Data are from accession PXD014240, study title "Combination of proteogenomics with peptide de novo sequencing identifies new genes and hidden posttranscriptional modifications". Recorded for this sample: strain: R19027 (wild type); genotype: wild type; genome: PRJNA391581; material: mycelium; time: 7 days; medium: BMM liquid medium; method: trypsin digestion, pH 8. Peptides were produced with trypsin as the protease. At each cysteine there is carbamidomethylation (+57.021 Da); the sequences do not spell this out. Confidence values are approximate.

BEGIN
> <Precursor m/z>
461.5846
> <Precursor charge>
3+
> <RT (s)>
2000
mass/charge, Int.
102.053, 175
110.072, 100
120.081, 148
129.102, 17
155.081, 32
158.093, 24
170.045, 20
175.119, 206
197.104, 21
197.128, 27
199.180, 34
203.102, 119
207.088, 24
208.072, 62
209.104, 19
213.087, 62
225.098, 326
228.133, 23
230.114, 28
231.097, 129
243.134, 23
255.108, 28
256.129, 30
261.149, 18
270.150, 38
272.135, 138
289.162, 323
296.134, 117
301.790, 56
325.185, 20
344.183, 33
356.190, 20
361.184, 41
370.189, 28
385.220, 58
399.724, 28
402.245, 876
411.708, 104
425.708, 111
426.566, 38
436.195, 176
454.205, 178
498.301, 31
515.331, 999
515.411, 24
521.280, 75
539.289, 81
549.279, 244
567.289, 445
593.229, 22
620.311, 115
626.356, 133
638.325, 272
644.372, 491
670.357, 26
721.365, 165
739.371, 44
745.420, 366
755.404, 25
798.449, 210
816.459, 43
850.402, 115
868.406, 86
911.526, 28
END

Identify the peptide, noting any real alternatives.
* SHAGTLATELINR [99%]

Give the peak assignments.
110.07 [Imm-H]; 158.09 [y1-NH3]; 175.12 [y1]; 197.10 [a2]; 203.10 [int. TE-CO]; 207.09 [b2-H2O]; 209.10 [int. HA]; 213.09 [int. TE-H2O]; 225.10 [b2]; 228.13 [int. IN]; 230.11 [int. AGT]; 231.10 [int. TE]; 243.13 [int. EL]; 272.14 [y2-NH3]; 289.16 [y2]; 296.13 [b3]; 344.18 [int. TEL]; 361.18 [b8-H2O²⁺]; 370.19 [b8²⁺]; 385.22 [y3-NH3]; 399.72 [y7-H2O²⁺]; 402.25 [y3]; 425.71 [b9-H2O²⁺]; 436.20 [b5-H2O]; 454.21 [b5]; 498.30 [y4-NH3]; 515.33 [y4]; 549.28 [b6-H2O]; 567.29 [b6]; 620.31 [b7-H2O]; 626.36 [y5-H2O]; 638.33 [b7]; 644.37 [y5]; 721.37 [b8-H2O]; 739.37 [b8]; 745.42 [y6]; 798.45 [y7-H2O]; 816.46 [y7]; 850.40 [b9-H2O]; 868.41 [b9]; 911.53 [y8-H2O]

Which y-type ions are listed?
y1, y2, y3, y4, y5, y6 and y7.

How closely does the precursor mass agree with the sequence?
The expected m/z is 461.5844, making the error +0.4 ppm.

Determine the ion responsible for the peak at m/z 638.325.
The ion b7 gives the peak at m/z 638.325; it corresponds to the first 7 residues (SHAGTLA), charge 1+.